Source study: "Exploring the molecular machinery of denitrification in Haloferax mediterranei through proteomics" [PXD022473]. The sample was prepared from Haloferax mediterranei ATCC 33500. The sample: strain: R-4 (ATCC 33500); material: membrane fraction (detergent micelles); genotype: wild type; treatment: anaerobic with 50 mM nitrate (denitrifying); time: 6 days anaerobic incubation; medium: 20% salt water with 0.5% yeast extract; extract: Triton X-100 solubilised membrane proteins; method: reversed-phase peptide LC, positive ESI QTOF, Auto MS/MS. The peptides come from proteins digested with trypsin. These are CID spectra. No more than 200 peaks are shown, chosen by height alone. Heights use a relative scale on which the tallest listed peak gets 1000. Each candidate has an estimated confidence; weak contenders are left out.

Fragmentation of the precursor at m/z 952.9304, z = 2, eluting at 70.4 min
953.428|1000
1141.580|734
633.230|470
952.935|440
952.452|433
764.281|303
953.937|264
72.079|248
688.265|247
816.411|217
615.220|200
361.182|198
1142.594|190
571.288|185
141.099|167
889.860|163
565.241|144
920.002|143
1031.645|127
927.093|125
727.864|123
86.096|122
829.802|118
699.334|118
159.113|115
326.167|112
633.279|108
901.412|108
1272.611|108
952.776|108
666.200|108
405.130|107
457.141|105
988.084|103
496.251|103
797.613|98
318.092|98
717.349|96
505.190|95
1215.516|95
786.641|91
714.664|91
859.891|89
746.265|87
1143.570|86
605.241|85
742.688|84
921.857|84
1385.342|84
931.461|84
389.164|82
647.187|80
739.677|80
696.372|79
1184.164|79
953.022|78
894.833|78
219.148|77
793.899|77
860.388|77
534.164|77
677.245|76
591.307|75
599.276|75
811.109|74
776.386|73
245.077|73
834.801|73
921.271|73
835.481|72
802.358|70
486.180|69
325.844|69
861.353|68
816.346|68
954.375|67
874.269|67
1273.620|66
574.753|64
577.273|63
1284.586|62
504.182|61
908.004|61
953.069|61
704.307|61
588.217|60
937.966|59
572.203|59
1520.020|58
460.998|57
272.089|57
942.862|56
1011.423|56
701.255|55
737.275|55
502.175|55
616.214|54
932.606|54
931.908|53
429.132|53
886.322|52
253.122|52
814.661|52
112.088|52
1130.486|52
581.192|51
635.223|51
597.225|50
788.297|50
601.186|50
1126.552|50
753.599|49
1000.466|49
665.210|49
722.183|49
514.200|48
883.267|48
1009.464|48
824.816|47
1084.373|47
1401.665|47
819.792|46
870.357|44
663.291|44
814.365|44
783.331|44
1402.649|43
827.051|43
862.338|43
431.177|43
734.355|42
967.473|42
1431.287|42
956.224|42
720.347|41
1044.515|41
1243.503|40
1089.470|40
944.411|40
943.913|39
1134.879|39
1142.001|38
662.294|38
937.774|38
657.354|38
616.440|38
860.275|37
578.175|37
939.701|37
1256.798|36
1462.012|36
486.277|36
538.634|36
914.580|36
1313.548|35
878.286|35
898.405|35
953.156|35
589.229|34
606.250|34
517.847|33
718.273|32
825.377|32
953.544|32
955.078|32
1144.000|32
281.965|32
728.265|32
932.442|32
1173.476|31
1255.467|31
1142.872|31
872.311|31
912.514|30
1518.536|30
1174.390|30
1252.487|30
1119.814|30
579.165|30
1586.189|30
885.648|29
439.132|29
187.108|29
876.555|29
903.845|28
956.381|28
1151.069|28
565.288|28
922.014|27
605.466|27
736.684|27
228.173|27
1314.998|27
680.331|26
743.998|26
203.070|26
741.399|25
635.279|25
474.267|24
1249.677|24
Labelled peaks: 361.182 [y3 +ADR], 474.267 [y4 +I], 717.349 [y6 +EN], 816.411 [y7 +V], 931.461 [y8 +D], 1044.515 [y9 +I], 1141.580 [y10 +P], 571.288 [y10^2+], 1272.611 [y11 +M], 1401.665 [y12 +E], 816.346 [y14^2+ +DD], 859.891 [y15^2+ +S], 187.108 [b2 +VS], 389.164 [b4 +SD], 504.182 [b5 +D], 633.230 [b6 +E], 764.281 [b7 +M], 699.334 [y6-18], 486.180 [b5-18], 615.220 [b6-18], 746.265 [b7-18], 956.381 [b9-18], 159.113 [a2], 605.241 [a6], 943.913 [p-18^2+], 318.092 [internal SDD], 326.167 [internal PID], 72.079 [imm. V], 86.096 [imm. L/I], 112.088 [imm. R-17], 606.250 [a6 isotope], 860.388 [y15^2+ isotope], 944.411 [p-18^2+ isotope], 1273.620 [y11 isotope]
Candidate: VSSDDEMPIDVENIADR (99%)
Mods: none | Chemical formula: C77H125N21O33S | Theoretical neutral mass: 1903.8469 Da | Error: -0.4 ppm | Explained intensity: 27% | Bond coverage: 12 of 16 | Measured neutral mass: 1903.846 Da | Residues the ladder does not order: V1-S2, E12-N13, A15-R17